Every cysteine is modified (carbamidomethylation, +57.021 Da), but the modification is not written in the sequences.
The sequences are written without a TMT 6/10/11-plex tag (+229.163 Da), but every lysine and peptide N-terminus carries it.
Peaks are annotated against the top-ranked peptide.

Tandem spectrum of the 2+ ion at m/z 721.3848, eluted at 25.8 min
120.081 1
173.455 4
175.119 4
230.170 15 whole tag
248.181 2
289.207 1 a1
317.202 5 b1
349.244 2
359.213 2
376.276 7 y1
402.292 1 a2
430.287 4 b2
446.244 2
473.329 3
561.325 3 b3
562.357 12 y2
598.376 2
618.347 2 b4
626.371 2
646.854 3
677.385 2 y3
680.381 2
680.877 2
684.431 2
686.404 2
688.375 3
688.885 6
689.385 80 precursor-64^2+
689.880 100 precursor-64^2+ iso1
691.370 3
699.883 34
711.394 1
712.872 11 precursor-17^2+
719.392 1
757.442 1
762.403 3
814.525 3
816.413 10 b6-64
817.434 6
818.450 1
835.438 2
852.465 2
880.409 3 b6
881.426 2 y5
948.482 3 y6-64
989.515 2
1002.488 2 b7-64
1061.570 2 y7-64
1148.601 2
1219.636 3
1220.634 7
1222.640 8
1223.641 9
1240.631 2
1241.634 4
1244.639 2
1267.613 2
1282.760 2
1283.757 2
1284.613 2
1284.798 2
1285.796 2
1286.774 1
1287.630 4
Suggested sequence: SLMGM[Oxidation]DWK
Posterior probability: 90%
Calculated mass: 1440.7511 Da
Precursor mass error: +2.7 ppm
Explained intensity: 63%
From protein: Probable serine carboxypeptidase CPVL (CPVL, Q9H3G5)
Species: Homo sapiens
Residues the ladder does not order: none

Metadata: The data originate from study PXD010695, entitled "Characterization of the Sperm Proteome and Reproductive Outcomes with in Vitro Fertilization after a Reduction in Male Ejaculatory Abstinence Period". Species sampled: Homo sapiens. Experimental condition: material: sperm from semen; clinical group: normal. Proteins were proteolysed with trypsin. The instrument was Orbitrap Fusion, and the fragmentation method was HCD.